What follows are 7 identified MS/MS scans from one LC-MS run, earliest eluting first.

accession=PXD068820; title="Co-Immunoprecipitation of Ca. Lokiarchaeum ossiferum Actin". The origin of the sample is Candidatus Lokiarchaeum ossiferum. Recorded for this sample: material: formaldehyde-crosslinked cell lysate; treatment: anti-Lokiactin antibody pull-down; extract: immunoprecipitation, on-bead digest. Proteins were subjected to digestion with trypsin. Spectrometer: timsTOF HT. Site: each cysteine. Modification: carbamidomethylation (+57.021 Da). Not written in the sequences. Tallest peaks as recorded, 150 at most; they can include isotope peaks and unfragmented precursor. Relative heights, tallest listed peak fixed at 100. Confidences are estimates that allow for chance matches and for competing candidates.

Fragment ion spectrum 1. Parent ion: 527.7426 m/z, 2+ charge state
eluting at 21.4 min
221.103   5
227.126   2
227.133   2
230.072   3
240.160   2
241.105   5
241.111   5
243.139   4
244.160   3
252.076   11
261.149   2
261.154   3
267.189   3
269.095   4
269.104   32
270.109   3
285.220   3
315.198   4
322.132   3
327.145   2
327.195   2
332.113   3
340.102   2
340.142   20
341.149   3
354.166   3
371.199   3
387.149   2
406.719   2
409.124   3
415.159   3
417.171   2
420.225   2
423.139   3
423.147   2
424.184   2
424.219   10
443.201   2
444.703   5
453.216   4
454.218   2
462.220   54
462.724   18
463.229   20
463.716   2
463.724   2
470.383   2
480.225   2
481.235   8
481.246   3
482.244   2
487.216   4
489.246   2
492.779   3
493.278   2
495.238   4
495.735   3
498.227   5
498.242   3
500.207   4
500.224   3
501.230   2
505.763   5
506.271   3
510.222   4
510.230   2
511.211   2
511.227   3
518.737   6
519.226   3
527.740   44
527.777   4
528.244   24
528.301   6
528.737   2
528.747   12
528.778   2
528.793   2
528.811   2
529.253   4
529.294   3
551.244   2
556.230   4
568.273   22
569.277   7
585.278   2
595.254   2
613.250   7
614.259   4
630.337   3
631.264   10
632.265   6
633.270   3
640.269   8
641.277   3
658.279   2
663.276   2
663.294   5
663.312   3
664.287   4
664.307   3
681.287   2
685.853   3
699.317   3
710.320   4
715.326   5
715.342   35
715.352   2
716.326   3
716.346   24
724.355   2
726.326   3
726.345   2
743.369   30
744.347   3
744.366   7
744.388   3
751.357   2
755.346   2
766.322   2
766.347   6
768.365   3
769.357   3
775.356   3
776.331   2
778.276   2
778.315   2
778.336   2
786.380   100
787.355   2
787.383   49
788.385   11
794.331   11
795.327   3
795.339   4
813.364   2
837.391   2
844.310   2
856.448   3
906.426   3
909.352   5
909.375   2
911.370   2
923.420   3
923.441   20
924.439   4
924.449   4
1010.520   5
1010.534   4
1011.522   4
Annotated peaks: 241.111 a2, 261.154 y2, 269.104 b2, 270.109 b2 isotope, 322.132 b3-H2O, 340.142 b3, 424.219 y3, 443.201 int HAFS, 453.216 y8-H2O²⁺, 462.220 y8²⁺, 462.724 y8²⁺ isotope, 463.229 y4-H2O, 481.235 y4, 487.216 b4, 518.737 parent-H2O²⁺, 519.226 parent-NH3²⁺, 527.740 parent²⁺, 528.244 parent²⁺ isotope, 528.747 parent²⁺ 2nd isotope, 551.244 y5-NH3, 556.230 b5-H2O, 568.273 y5, 569.277 y5 isotope, 613.250 b6-H2O, 614.259 b6-H2O isotope, 631.264 b6, 632.265 b6 isotope, 633.270 b6 2nd isotope, 715.342 y6, 716.346 y6 isotope, 768.365 y7-H2O, 769.357 y7-NH3, 776.331 b7-H2O, 786.380 y7, 787.383 y7 isotope, 788.385 y7 2nd isotope, 794.331 b7, 795.327 b7 isotope, 795.339 b7 isotope, 906.426 y8-NH3, 923.441 y8, 924.439 y8 isotope, 924.449 y8 isotope
Peptide call: MHAFSGYNK (firm, 99%)
Backbone bonds with an ion: 7 of 8
Neutral mass: 1053.471 Da

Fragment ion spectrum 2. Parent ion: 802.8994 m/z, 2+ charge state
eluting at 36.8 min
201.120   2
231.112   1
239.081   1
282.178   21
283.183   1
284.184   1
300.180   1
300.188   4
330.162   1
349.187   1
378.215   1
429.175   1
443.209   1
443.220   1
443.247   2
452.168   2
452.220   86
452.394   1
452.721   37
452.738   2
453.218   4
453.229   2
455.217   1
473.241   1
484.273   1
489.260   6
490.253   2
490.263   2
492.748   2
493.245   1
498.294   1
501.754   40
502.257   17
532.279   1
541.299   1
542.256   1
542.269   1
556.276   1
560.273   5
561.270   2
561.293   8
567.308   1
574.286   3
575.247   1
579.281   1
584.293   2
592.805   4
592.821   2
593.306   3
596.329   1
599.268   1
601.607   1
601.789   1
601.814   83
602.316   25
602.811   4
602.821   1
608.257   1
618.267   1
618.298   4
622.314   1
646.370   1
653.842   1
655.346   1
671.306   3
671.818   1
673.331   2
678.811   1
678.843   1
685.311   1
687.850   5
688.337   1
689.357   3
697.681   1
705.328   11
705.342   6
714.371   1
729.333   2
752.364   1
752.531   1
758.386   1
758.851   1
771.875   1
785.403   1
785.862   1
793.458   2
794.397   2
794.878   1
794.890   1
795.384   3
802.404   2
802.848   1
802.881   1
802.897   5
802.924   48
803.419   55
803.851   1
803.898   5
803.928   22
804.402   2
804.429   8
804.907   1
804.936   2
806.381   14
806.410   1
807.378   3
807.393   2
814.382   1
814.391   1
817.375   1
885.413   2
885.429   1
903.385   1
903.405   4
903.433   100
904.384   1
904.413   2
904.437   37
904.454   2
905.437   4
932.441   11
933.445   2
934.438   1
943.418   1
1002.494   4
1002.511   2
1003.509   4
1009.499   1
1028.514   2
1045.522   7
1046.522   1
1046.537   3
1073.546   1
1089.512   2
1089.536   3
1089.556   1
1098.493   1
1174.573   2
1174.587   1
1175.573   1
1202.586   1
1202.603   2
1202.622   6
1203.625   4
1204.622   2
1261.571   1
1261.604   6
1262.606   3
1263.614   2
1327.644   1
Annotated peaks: 231.112 b2, 473.241 y4-NH3, 490.253 y4, 532.279 a5, 542.269 b5-H2O, 560.273 b5, 561.293 y5, 579.281 y10-NH3²⁺, 655.346 b6-H2O, 678.843 y12-H2O²⁺, 687.850 y12²⁺, 689.357 y6, 785.403 y7-H2O, 794.397 parent-NH3²⁺, 802.897 parent²⁺, 932.441 y8, 933.445 y8 isotope, 1028.514 y9-NH3, 1045.522 y9, 1046.522 y9 isotope, 1098.493 b10-NH3, 1174.573 y10, 1175.573 y10 isotope, 1261.604 y11, 1262.606 y11 isotope, 1263.614 y11 2nd isotope
Peptide call: VMLSEIENQANQTK (good, 90%)
Backbone bonds with an ion: 8 of 13
Neutral mass: 1603.784 Da

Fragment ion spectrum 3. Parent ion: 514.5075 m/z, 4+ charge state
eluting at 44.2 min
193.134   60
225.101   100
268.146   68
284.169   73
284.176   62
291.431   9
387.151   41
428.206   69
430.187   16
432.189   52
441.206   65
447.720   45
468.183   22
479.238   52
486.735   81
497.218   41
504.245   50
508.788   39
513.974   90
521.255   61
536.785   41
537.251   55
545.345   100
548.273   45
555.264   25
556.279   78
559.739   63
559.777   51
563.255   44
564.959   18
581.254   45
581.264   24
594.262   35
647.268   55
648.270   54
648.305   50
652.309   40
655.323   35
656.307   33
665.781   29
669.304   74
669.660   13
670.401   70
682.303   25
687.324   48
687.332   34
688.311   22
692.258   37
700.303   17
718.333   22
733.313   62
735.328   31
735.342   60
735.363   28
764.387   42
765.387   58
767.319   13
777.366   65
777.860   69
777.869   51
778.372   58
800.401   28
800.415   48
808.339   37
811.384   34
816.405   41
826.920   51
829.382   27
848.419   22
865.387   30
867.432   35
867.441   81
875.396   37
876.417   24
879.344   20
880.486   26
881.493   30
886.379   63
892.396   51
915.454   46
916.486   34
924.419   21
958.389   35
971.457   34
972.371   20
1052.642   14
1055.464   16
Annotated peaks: 284.169 y2, 556.279 y5, 559.777 y10²⁺, 652.309 b6, 669.304 y6-H2O, 687.324 y6, 765.387 b7, 800.415 y7, 848.419 b8-H2O, 971.457 y9
Peptide call: ALQSHDLTAFGNLMNASHK (good, 90%)
Backbone bonds with an ion: 8 of 18
Neutral mass: 2054.001 Da

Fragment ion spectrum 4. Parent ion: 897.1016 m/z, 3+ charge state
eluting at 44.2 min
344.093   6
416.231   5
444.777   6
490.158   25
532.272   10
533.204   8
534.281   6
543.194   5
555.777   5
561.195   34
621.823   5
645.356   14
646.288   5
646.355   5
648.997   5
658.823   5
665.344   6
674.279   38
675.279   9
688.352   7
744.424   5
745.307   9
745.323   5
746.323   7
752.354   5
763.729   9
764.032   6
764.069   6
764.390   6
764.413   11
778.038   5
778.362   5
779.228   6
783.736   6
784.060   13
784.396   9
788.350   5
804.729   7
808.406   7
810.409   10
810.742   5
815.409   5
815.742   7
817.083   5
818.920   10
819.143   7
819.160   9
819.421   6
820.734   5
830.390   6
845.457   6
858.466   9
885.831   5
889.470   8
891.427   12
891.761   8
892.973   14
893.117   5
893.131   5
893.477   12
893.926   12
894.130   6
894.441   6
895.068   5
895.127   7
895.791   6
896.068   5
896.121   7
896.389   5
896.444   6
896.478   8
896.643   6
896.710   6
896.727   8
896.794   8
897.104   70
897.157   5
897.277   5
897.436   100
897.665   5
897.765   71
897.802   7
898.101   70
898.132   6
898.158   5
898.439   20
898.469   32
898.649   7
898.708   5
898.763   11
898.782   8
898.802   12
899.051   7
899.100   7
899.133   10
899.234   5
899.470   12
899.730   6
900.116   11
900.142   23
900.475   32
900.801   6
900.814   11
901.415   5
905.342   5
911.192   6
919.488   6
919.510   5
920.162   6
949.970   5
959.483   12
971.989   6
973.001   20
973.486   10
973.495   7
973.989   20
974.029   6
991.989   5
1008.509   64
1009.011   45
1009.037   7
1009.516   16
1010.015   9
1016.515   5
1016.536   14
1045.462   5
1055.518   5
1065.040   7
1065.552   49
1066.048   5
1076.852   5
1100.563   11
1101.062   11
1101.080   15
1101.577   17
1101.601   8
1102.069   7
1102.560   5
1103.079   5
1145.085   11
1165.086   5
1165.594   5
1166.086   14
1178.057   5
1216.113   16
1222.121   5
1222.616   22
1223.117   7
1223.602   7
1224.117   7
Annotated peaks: 490.158 b5, 533.204 a6, 543.194 b6-H2O, 561.195 b6, 646.288 a7, 674.279 b7, 675.279 b7 isotope, 745.323 b8, 891.427 parent-NH3³⁺, 891.761 parent-NH3³⁺ isotope, 892.973 y16²⁺, 893.477 y16²⁺ isotope, 905.342 b9, 973.001 y17²⁺, 973.495 y17²⁺ isotope, 1008.509 y18²⁺, 1009.011 y18²⁺ isotope, 1009.516 y18²⁺ 2nd isotope, 1010.015 y18²⁺ 3rd isotope, 1055.518 y9-H2O, 1065.040 y19²⁺, 1100.563 y20²⁺, 1101.062 y20²⁺ isotope, 1165.086 y21²⁺, 1165.594 y21²⁺ isotope, 1222.121 y23²⁺
Peptide call: DMGGEAIACPASITNKEEVDNLVQK (good, 90%)
Backbone bonds with an ion: 7 of 24
Neutral mass: 2688.283 Da

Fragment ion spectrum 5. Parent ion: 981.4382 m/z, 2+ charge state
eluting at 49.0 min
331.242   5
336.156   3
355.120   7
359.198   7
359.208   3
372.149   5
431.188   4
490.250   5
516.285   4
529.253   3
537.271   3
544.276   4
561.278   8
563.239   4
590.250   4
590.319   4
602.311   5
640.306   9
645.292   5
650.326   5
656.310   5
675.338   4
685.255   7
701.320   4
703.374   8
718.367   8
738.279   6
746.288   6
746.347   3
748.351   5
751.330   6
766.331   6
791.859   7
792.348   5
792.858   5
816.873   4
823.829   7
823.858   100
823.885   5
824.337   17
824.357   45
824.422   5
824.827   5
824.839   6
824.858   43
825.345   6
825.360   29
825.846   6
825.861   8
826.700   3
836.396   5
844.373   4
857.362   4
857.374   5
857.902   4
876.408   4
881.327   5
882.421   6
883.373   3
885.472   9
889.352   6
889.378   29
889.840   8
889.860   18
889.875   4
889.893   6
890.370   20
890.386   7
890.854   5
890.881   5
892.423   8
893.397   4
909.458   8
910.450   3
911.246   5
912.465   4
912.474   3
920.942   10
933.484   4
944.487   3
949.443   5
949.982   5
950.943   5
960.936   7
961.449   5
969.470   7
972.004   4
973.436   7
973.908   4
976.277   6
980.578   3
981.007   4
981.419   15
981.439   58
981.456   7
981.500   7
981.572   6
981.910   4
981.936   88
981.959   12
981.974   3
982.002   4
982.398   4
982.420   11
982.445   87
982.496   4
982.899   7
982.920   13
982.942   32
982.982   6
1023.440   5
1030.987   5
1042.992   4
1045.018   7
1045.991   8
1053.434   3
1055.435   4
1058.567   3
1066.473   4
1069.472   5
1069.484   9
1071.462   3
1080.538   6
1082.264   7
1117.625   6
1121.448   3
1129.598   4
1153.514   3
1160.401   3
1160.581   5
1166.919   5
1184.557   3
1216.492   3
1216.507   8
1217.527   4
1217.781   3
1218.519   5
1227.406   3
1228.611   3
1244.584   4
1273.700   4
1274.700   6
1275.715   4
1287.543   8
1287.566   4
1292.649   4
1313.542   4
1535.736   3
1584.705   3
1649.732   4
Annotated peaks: 718.367 a7, 746.347 b7, 766.331 y13-H2O²⁺, 791.859 y14-CH4SO²⁺, 823.858 y14²⁺, 824.357 y14²⁺ isotope, 857.374 y15-CH4SO²⁺, 889.378 y15²⁺, 889.875 y15²⁺ isotope, 892.423 y8-NH3, 893.397 b8, 909.458 y8, 949.443 parent-CH4SO²⁺, 981.439 parent²⁺, 1053.434 b9, 1069.484 y9, 1216.507 y10, 1287.543 y11, 1313.542 b11
Peptide call: AIMPDFAM(+15.99)CPYCGTALK (good, 90%)
Backbone bonds with an ion: 7 of 16
Neutral mass: 1960.862 Da

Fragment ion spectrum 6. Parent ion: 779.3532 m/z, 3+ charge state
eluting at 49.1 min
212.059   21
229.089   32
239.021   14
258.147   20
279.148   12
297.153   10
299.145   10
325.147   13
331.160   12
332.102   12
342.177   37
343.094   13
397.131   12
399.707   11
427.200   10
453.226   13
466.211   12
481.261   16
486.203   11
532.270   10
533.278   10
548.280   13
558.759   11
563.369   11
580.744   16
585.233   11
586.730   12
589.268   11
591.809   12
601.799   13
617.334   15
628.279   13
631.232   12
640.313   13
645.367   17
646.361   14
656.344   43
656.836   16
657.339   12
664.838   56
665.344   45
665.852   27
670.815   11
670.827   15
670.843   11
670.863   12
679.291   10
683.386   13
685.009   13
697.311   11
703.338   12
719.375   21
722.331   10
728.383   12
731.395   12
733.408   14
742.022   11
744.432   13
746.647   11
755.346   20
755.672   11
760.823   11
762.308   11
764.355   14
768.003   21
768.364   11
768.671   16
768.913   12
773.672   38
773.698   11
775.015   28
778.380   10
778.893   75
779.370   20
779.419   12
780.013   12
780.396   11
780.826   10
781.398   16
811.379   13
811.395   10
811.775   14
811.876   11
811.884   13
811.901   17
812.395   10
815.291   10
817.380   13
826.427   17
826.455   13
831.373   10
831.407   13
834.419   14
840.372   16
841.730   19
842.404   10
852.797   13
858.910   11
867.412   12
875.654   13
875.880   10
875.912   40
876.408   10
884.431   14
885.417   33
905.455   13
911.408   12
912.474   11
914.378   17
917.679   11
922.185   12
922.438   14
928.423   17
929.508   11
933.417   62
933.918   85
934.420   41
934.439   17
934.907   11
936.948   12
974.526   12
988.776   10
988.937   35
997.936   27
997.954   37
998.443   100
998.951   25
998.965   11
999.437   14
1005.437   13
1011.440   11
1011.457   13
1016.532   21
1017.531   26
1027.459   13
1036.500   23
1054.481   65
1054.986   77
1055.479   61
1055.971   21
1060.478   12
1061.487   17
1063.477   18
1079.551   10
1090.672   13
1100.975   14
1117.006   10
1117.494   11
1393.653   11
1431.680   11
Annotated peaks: 229.089 b2, 325.147 b3-NH3, 331.160 int DKS, 342.177 b3, 453.226 y8²⁺, 773.672 parent-NH3³⁺, 811.379 y14²⁺, 811.876 y14²⁺ isotope, 817.380 y7-NH3, 834.419 y7, 875.912 y15²⁺, 876.408 y15²⁺ isotope, 905.455 y8, 933.417 y16²⁺, 933.918 y16²⁺ isotope, 934.420 y16²⁺ 2nd isotope, 988.937 y17-H2O²⁺, 997.936 y17²⁺, 1036.500 y9, 1054.481 y18²⁺, 1054.986 y18²⁺ isotope, 1055.479 y18²⁺ 2nd isotope, 1393.653 y12
Peptide call: NNLEDELDDELMADKSEDIK (good, 90%)
Backbone bonds with an ion: 9 of 19
Neutral mass: 2335.038 Da

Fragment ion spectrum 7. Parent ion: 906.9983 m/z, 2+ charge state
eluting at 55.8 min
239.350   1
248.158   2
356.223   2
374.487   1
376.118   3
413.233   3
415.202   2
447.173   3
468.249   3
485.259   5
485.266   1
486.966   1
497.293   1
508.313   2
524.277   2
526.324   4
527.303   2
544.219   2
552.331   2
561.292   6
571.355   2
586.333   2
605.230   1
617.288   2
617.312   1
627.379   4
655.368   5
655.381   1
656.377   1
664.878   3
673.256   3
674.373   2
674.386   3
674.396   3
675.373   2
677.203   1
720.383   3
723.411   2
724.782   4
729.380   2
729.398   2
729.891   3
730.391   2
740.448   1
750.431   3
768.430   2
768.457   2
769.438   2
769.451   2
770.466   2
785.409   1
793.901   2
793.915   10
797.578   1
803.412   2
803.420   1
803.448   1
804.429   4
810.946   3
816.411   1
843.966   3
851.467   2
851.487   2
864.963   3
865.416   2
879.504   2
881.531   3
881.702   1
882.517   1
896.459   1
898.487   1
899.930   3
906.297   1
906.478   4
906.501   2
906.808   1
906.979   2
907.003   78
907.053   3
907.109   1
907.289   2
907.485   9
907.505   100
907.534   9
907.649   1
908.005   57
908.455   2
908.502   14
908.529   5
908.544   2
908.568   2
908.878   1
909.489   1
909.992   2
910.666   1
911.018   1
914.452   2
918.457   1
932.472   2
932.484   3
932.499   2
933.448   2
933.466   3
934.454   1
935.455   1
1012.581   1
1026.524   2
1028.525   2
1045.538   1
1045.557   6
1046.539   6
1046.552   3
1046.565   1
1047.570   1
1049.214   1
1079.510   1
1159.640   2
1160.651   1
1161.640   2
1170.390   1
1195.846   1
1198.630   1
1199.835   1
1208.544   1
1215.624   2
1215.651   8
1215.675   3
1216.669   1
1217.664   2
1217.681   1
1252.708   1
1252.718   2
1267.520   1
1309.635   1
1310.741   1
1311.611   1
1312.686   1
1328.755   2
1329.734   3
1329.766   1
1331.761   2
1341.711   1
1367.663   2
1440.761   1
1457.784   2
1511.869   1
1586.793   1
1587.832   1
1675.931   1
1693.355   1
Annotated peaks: 356.223 b3, 485.259 b4, 561.292 y4, 655.368 b6, 664.878 y11²⁺, 674.386 y5, 720.383 y12-H2O²⁺, 729.398 y12²⁺, 750.431 b7-H2O, 768.457 b7, 769.438 b13²⁺, 785.409 y6-H2O, 793.915 y13²⁺, 803.420 y6, 881.531 b8, 898.487 parent-NH3²⁺, 907.003 parent²⁺, 914.452 y7-H2O, 932.472 y7, 1028.525 y8-NH3, 1045.557 y8, 1046.552 y8 isotope, 1046.565 y8 isotope, 1047.570 y8 2nd isotope, 1198.630 y10-NH3, 1215.651 y10, 1252.718 b11, 1310.741 y11-H2O, 1328.755 y11, 1329.766 y11 isotope, 1440.761 y12-NH3, 1457.784 y12
Peptide call: ILEELGIIEEIREEK (firm, 99%)
Backbone bonds with an ion: 11 of 14
Neutral mass: 1811.982 Da